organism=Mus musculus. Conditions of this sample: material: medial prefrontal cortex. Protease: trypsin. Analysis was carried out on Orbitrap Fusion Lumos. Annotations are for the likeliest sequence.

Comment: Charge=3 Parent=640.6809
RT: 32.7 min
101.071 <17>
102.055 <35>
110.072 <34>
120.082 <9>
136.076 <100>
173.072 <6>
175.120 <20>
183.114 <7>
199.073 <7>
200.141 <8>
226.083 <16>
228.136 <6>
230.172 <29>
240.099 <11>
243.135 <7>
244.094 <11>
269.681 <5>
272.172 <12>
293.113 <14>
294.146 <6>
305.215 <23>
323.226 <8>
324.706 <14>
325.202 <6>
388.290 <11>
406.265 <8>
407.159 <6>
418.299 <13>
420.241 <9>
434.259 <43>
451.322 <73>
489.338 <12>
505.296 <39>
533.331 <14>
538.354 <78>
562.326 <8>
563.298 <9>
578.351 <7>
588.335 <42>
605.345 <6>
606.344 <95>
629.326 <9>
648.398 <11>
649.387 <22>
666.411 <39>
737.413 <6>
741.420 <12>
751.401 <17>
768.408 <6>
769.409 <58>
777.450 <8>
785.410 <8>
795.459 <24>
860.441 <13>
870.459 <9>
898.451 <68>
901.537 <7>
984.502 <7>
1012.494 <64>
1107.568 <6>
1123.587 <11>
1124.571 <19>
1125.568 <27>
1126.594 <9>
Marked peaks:
101.07,immonium Q
102.06,immonium E
136.08,immonium Y
200.14,internal NL-28
226.08,internal EN-18
228.14,internal NL
243.14,internal LE
244.09,internal EN
269.68,y2^2
293.11,internal YE
305.22,tag ion
324.71,y3-18^2
406.27,a1
407.16,internal YEN
434.26,b1
451.32,y1
505.30,b2
538.35,y2
578.35,a3
588.34,b3-18
606.34,b3
648.40,y3-18
649.39,y3-17
666.41,y3
751.40,b4-18
769.41,b4
777.45,y4-18
795.46,y4
870.46,a5
898.45,b5
984.50,a6
1012.49,b6
1107.57,b7-18
Candidates, best first:
- [TMTpro]-EATYENLEQSK[TMTpro] | 0.99
Mods: a TMTpro tag on the N-terminus and a TMTpro tag on K11
Error: +3.9 ppm
Matched intensity: 73%
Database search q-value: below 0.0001
Taxon: Mus musculus
Residues the ladder does not order: none